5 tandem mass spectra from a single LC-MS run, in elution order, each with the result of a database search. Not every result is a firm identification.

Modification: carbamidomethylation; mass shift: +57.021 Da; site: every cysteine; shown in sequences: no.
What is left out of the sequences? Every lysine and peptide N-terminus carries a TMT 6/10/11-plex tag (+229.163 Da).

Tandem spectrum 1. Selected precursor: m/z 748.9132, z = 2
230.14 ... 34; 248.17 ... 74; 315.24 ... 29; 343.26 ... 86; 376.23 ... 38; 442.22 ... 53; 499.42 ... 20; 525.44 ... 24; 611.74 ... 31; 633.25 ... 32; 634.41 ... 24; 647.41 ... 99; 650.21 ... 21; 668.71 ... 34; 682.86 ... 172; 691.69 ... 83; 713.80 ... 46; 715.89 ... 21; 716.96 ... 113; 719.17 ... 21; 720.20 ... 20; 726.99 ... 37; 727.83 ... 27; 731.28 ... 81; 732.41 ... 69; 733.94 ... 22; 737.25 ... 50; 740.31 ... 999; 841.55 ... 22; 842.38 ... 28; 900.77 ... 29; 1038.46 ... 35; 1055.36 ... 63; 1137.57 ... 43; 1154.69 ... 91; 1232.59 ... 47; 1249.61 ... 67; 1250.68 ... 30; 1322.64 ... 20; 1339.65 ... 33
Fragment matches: no assignments
Hits: unidentified

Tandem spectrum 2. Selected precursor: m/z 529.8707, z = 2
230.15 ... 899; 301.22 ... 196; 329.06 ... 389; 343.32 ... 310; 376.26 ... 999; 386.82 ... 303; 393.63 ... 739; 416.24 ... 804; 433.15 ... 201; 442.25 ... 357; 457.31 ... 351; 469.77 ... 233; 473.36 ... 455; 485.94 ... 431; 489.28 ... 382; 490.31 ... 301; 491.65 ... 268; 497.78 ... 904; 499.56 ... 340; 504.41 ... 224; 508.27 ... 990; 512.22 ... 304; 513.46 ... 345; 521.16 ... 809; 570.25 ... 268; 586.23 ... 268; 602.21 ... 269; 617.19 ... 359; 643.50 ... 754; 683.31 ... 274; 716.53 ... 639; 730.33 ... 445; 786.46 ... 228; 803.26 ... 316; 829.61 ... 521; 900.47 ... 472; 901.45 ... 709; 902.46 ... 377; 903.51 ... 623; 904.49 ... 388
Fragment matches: no assignments
Hits: no confident match

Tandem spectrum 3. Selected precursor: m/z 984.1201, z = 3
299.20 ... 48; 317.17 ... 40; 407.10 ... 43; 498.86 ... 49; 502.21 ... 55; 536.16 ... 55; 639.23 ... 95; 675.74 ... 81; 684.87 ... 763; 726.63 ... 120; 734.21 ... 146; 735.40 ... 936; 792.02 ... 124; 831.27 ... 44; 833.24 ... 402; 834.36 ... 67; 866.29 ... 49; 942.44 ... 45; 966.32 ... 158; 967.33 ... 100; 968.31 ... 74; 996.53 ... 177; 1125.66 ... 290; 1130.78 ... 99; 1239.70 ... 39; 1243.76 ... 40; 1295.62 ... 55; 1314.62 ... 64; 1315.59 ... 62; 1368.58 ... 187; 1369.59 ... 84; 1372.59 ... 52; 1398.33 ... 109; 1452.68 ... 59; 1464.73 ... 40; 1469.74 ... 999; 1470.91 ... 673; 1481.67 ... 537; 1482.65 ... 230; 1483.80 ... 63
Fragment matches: no assignments
Hits: not identified

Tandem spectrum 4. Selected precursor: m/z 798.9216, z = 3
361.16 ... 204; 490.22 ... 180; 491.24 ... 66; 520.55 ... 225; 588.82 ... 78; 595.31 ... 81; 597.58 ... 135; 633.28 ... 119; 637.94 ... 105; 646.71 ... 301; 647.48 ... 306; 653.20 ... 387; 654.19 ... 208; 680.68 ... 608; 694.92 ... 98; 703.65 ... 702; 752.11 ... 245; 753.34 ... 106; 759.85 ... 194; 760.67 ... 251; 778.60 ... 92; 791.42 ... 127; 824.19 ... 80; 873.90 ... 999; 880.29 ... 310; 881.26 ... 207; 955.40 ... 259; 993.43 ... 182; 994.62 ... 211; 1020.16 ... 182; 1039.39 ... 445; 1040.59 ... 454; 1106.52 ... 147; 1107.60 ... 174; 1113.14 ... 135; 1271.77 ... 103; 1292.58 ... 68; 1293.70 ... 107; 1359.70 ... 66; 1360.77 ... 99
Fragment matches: no assignments
Hits: no reliable match

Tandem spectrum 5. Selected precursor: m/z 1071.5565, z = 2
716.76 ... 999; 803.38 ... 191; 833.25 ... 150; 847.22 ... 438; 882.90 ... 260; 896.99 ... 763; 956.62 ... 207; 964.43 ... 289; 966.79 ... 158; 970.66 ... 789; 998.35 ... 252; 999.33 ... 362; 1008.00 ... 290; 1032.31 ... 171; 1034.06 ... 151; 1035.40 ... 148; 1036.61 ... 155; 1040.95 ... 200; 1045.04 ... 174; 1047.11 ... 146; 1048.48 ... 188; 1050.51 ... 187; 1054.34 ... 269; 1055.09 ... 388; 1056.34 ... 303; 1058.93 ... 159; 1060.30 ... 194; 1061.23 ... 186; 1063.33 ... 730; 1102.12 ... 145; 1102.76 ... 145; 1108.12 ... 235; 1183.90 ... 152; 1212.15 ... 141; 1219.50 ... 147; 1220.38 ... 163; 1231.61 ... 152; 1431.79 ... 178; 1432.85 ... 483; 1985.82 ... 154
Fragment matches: no assignments
Hits: no reliable match

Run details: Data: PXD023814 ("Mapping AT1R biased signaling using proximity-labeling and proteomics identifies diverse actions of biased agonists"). This sample is of Homo sapiens origin. The sample: material: cells (streptavidin-enriched proximity-labeled proteins); genotype: doxycycline-inducible AT1R-APEX overexpression; extract: biotin-streptavidin enrichment; method: TMT multiplexed labeling, Orbitrap. Digestion protease: trypsin. Frag. method: CID. Fragments were measured at unit resolution, so match them within 0.5 m/z.